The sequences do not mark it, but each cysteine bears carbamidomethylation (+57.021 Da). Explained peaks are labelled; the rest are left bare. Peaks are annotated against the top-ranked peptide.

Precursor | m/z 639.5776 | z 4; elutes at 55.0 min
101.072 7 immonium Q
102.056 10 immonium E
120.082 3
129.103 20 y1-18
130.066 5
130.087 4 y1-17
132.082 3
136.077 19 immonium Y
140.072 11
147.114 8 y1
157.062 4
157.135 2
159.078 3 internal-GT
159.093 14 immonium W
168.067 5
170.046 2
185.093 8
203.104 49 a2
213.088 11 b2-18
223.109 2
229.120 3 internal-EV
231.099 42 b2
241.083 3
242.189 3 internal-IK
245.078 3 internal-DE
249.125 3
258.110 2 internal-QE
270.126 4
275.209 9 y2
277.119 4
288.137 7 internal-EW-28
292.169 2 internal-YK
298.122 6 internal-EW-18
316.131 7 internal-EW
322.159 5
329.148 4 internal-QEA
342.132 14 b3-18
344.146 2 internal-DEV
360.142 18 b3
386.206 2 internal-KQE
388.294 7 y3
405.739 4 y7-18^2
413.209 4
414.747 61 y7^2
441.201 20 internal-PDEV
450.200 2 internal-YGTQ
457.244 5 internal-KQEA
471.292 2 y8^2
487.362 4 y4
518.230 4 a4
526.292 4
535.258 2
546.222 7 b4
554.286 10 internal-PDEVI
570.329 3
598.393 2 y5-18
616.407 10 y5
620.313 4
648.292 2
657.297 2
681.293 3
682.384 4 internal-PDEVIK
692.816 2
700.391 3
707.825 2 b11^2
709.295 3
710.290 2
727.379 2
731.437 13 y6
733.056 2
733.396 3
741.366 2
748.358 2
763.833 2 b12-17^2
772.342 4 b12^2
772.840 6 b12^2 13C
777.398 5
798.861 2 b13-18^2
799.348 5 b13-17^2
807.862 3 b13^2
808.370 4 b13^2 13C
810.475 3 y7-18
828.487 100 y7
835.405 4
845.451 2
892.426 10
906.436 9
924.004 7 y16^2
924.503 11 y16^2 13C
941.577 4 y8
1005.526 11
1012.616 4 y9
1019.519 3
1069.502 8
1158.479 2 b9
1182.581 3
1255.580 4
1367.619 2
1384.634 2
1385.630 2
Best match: TEEWYGTQYKQEAIPDEVIKK
Match probability: 99%
Formula: C116H175N27O38; Theoretical neutral mass: 2554.2591 Da; Precursor mass error: +8.7 ppm; Share of listed intensity explained: 77%; Cleavages seen: 15 of 20; Measured neutral mass: 2554.281 Da

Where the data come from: The sample material stems from Homo sapiens. Sample conditions: extract: whole proteome; method: triplex SILAC (light/medium/heavy), basic reversed-phase fractionation, Q Exactive; silac mix: light DMSO, medium lenalidomide 1 uM, heavy lenalidomide 10 uM; fraction: 22. Proteins were cut into peptides with trypsin. The fragmentation method was HCD.